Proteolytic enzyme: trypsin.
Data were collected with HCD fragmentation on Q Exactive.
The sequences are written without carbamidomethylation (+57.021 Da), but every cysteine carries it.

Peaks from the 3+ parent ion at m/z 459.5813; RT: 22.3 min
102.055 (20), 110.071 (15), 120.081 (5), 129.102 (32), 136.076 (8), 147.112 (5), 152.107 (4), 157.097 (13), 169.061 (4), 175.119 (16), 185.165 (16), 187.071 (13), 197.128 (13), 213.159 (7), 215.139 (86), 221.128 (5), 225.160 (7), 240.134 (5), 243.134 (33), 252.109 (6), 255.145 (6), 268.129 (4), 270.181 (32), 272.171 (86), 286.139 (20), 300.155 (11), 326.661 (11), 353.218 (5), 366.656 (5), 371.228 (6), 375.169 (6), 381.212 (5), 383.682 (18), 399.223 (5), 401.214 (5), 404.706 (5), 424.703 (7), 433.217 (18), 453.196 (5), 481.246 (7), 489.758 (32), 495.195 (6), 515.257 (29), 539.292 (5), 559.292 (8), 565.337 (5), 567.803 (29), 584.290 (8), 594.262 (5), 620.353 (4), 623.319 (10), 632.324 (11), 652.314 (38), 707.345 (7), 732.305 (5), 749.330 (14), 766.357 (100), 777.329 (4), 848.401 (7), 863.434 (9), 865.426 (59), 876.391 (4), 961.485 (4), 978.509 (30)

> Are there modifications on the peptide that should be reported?
No.

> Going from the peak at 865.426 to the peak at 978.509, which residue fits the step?
The two peaks differ by 113.083; this matches leucine or isoleucine (L/I), residue mass 113.084.

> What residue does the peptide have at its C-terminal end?
Arginine [R].

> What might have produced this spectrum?
LEGVLVNHNEPR - secure

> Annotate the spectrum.
| m/z | ion |
|---|---|
| 102.055 | Imm-E |
| 110.071 | Imm-H |
| 129.102 | internal GV-CO |
| 157.097 | internal GV |
| 169.061 | internal EG-H2O |
| 175.119 | y1 |
| 185.165 | internal VL-CO |
| 187.071 | internal EG |
| 213.159 | internal VL |
| 215.139 | a2 |
| 243.134 | b2 |
| 252.109 | internal NH |
| 255.145 | y2-NH3 |
| 268.129 | internal EGV-H2O |
| 270.181 | internal GVL |
| 272.171 | y2 |
| 286.139 | internal EGV |
| 300.155 | b3 |
| 326.661 | y5(2+) |
| 371.228 | a4 |
| 375.169 | y6-NH3(2+) |
| 381.212 | b4-H2O |
| 383.682 | y6(2+) |
| 399.223 | b4 |
| 401.214 | y3 |
| 424.703 | y7-NH3(2+) |
| 433.217 | y7(2+) |
| 481.246 | y8-NH3(2+) |
| 489.758 | y8(2+) |
| 495.195 | internal NHNE |
| 515.257 | y4 |
| 539.292 | y9(2+) |
| 559.292 | y10-NH3(2+) |
| 567.803 | y10(2+) |
| 623.319 | y11-H2O(2+) |
| 632.324 | y11(2+) |
| 652.314 | y5 |
| 749.330 | y6-NH3 |
| 766.357 | y6 |
| 848.401 | y7-NH3 |
| 865.426 | y7 |
| 961.485 | y8-NH3 |
| 978.509 | y8 |

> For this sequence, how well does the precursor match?
With a calculated m/z of 459.5809, the error comes to +0.9 ppm.

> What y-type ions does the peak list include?
y1, y2, y3, y4, y5, y6, y7, y8, y9, y10 and y11.